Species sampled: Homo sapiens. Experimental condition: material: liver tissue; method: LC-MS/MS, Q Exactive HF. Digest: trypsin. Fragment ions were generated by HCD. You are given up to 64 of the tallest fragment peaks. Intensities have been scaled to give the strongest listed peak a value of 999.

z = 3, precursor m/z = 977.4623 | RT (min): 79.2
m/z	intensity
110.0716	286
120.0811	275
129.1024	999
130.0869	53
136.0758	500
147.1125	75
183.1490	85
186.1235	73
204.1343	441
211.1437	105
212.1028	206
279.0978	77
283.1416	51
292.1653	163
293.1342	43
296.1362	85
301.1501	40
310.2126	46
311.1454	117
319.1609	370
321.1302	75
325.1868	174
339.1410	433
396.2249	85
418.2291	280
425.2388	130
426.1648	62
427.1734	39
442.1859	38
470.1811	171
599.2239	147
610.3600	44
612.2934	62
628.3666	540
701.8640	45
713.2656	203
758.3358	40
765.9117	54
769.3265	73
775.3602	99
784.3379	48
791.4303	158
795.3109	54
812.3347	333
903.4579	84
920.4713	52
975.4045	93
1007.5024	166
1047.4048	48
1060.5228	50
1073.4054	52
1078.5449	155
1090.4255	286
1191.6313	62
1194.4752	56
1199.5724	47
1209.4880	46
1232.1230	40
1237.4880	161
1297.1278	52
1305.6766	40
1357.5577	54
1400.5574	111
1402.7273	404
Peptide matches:
* [+43.0058]-GTHMENVYDFYKPNLASEYPIVDGK 99%
Modifications: carbamylation on the N-terminus
Elemental formula: C132H192N32O42S
Calculated monoisotopic mass: 2929.3593 Da
Matched intensity: 90%
Protein match: Hydroxymethylglutaryl-CoA synthase, mitochondrial (HMGCS2, P54868)
Residues: 232-256
Protein's organism: Homo sapiens
Precursor neutral mass: 2929.365 Da
Order not shown by the fragments: G1-H3, P20-I21
Interpreted peaks:
129.1024  y_1-H2O
628.3666  y_6
136.0758  Imm-Y
204.1343  y_2
339.1410  b_3
1402.7273  y_13
319.1609  y_3
812.3347  b_7
110.0716  Imm-H
1090.4255  b_9
418.2291  y_4
120.0811  Imm-F
212.1028  PN internal
713.2656  b_6
325.1868  PNL internal
470.1811  b_4
1007.5024  y_9
292.1653  YK internal
1237.4880  b_10
791.4303  y_7
1078.5449  y_10
599.2239  b_5
425.2388  PIVD internal
311.1454  a_3
1400.5574  b_11
211.1437  PI internal
975.4045  b_8
183.1490  PI-CO internal
396.2249  PNLA internal
279.0978  YD internal
147.1125  y_1
321.1302  b_3-H2O
186.1235  y_2-H2O
1191.6313  y_11
426.1648  YDF internal
765.9117  y_14++
795.3109  b_7-NH3
130.0869  y_1-NH3
1073.4054  b_9-NH3
920.4713  y_8
1060.5228  y_10-H2O
784.3379  a_7
310.2126  PIV internal
701.8640  y_13++
610.3600  y_6-H2O
1305.6766  y_12
301.1501  y_3-H2O
442.1859  a_4